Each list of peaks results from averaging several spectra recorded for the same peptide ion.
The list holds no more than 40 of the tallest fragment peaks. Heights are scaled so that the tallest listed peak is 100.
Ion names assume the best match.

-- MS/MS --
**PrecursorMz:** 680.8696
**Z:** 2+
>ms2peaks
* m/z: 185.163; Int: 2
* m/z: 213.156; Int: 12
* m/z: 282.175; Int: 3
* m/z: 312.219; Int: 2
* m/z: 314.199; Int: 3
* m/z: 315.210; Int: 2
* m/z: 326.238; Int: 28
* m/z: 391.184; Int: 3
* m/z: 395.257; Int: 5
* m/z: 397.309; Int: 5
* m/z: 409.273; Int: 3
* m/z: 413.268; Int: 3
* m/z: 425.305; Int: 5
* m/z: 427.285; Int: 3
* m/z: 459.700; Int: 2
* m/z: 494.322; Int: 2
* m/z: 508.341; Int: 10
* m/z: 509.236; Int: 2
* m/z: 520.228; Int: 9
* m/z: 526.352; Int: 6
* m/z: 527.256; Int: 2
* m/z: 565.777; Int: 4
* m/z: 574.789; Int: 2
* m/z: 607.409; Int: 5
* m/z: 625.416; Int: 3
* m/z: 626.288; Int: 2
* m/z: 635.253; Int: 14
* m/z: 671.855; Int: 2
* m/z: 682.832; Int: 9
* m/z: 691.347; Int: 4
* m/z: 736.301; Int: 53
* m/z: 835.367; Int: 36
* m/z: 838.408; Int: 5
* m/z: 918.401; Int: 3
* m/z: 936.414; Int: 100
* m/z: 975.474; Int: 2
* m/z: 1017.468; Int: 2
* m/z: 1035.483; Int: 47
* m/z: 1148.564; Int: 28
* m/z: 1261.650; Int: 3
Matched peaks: 391.184 [y3 +ESR], 520.228 [y4 +E], 635.253 [y5 +D], 736.301 [y6 +T], 835.367 [y7 +V], 936.414 [y8 +T], 1035.483 [y9 +V], 1148.564 [y10 +L], 574.789 [y10++], 1261.650 [y11 +L], 213.156 [b2 +VL], 326.238 [b3 +L], 425.305 [b4 +V], 526.352 [b5 +T], 625.416 [b6 +V], 918.401 [y8-H2O], 459.700 [y8-H2O++], 1017.468 [y9-H2O], 509.236 [y9-H2O++], 565.777 [y10-H2O++], 508.341 [b5-H2O], 607.409 [b6-H2O], 185.163 [a2], 397.309 [a4], 671.855 [precursor-H2O++], 314.199 [internal LVT], 413.268 [internal LVTV], 427.285 [internal LLVT]
Proposed peptide: VLLVTVTDEESR
Confidence: 99%
Competing matches: none
Modifications: none; Calculated mass: 1359.7246 Da; Share of listed intensity explained: 90%; Cleavages seen: 9 of 11; Protein match: Polyamine oxidase 1 (MPAO1, O64411); Protein positions: 372-383; Order not shown by the fragments: E10-R12

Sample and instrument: The material is from Zea mays. The technique used to fragment the peptides was CID.